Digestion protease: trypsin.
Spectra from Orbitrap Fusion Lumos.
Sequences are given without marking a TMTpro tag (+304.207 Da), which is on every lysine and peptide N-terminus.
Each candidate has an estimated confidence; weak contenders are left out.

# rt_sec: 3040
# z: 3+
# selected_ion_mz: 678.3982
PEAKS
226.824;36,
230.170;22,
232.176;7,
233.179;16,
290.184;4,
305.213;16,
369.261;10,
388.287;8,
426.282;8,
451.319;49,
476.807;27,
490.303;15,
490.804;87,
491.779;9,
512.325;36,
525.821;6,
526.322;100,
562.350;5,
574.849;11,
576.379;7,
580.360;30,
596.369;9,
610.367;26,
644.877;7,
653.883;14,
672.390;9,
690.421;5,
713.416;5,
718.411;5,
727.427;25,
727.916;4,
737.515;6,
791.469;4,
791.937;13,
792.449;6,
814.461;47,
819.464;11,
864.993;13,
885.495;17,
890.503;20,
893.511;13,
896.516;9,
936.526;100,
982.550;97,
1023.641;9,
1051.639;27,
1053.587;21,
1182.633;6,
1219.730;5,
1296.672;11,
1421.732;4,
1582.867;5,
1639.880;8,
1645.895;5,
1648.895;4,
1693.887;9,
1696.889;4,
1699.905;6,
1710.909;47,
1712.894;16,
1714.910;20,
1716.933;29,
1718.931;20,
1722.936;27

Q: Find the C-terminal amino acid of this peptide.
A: K = lysine.

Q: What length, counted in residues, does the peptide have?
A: A total of 10 residues.

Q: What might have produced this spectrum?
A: KNEAPASFEK - 0.99

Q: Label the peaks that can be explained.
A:
| m/z | ion |
|---|---|
| 451.319 | y1 |
| 580.360 | y2 |
| 727.427 | y3 |
| 814.461 | y4 |
| 885.495 | y5 |
| 982.550 | y6 |
| 491.779 | y6^2 |
| 1053.587 | y7 |
| 1182.633 | y8 |
| 1296.672 | y9 |
| 737.515 | b1 |
| 369.261 | b1^2 |
| 426.282 | b2^2 |
| 490.804 | b3^2 |
| 1051.639 | b4 |
| 526.322 | b4^2 |
| 574.849 | b5^2 |
| 1219.730 | b6 |
| 610.367 | b6^2 |
| 653.883 | b7^2 |
| 1582.867 | b9 |
| 791.937 | b9^2 |
| 562.350 | y2-H2O |
| 644.877 | b7-H2O^2 |
| 718.411 | b8-H2O^2 |
| 1023.641 | a4 |
| 672.390 | p-H2O^3 |
| 305.213 | tag ion |

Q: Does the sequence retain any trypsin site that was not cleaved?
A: n = 1; after K1.

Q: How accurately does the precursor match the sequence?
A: Computed m/z 678.3998, giving -2.3 ppm error.